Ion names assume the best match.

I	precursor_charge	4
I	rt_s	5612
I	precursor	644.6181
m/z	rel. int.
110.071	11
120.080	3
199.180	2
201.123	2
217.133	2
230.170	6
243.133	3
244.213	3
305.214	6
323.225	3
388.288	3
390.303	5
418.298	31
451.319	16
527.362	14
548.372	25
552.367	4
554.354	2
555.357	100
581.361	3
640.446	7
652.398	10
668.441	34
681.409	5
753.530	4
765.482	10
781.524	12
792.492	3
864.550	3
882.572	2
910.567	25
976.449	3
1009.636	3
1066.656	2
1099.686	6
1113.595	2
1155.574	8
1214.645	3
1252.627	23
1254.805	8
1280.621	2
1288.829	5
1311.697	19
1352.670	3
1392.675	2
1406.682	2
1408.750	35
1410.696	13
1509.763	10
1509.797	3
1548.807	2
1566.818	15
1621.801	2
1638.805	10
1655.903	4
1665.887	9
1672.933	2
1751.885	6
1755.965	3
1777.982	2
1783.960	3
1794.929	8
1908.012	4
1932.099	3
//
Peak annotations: no ion series assigned
Matches: not identified
Measured neutral mass: 2574.443 Da

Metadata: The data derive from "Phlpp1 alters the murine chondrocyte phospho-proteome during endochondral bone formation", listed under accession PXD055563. Sample: Mus musculus. The sample: material: chondrocytes; extract: total protein (unenriched); fraction: 03. The peptides come from proteins digested with trypsin. Measured on Orbitrap Fusion Lumos.